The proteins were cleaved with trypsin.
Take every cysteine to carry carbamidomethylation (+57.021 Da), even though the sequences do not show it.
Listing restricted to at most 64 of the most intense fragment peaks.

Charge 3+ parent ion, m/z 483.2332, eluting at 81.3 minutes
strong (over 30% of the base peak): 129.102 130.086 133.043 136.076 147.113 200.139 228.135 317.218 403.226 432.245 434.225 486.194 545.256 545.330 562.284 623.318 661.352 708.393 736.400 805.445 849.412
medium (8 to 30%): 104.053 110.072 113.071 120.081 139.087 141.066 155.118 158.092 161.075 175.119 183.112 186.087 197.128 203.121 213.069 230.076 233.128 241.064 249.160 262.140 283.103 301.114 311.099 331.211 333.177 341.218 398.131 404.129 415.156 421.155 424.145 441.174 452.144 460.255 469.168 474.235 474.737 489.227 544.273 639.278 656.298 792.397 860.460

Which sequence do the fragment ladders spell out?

The precursor ion (m/z 483.2332, charge 3+) has a neutral mass of 1446.678 Da.

y series, C-terminal end first, starting from the mass of water plus a proton (19.018):
y1 147.113: +128.095 = K
y2 262.140: +115.027 = D
y3 333.177: +71.037 = A
y4 434.225: +101.048 = T
y5 562.284: +128.059 = Q
y6 661.352: +99.068 = V
y7 792.397: +131.045 = M
y8 849.412: +57.015 = G
Interval from the last y ion to the full peptide (MH+): 598.27 = an open gap

For the b series, read from the N-terminus and start from a proton (1.007):
b2 186.087: +185.080 = a gap, perhaps A + N, or G + Q
b4 415.156: +229.069 = a gap, perhaps D + N
b5 486.194: +71.038 = A
b7 656.298: +170.104 = a gap, perhaps A + V, or G + L/I

The complement of y 849.412 lies 113.09 from b 486.194: L/I

Together the steps give <gap 185.080><gap 229.069>ALGMVQTADK, with each open stretch written as its mass. L is written for L/I.

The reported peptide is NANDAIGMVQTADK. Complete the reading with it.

185.080 = NA (calculated 185.080)
229.069 = ND (calculated 229.070)
Total: 1446.677 Da calculated, 1446.678 Da from the precursor.

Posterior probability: 0.99
Fragment annotation:
104.053,imm M
129.102,y1-H2O
130.086,y1-NH3
147.113,y1
158.092,a2
186.087,b2
262.140,y2
283.103,b3-NH3
301.114,internal AND
333.177,y3
398.131,b4-NH3
415.156,b4
434.225,y4
469.168,b5-NH3
486.194,b5
544.273,y5-H2O
545.256,y5-NH3
562.284,y5
639.278,b7-NH3
656.298,b7
661.352,y6
792.397,y7
849.412,y8
Probably co-isolated: CPYLDGLK (2+), giving y3 317.218, b3 421.155, y4 432.245, y5 545.330, y6 708.393, y7 805.445